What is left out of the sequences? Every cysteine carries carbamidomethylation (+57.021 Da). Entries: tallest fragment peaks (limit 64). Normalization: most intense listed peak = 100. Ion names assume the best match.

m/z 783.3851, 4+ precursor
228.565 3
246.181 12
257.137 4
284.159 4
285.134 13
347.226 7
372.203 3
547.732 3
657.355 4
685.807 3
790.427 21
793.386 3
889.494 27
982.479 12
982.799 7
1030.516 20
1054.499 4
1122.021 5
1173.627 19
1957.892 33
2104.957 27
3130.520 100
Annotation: 246.181 y2+, 347.226 y3+, 790.427 y7+, 889.494 y8+, 1173.627 y10+, 982.479 y24+++, 372.203 b3+, 657.355 b5+, 1030.516 b8+, 1957.892 b16+, 2104.957 b17+, 3130.520 prec+, 257.137 internal FH-CO, 285.134 internal FH
First choice: GKWERPFEVKD[Dehydrated]TEEEDFHVDQVTTVK [0.10] or GKWERPFEVKDTEEED[Dehydrated]FHVDQVTTVK [0.10] or GKWERPFEVKDT[Dehydrated]EEEDFHVDQVTTVK [0.05] or anything else [0.75]
Too few site-determining ions to place the modification firmly.

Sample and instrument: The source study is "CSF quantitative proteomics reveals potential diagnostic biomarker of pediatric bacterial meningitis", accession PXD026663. Biological source: Homo sapiens. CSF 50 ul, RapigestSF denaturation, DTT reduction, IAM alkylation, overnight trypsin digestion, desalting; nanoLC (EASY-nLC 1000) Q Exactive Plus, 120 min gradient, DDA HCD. Experimental condition: material: cerebrospinal fluid. The peptides result from digestion with trypsin. The software merged each recognised isotope cluster into one peak at charge 1.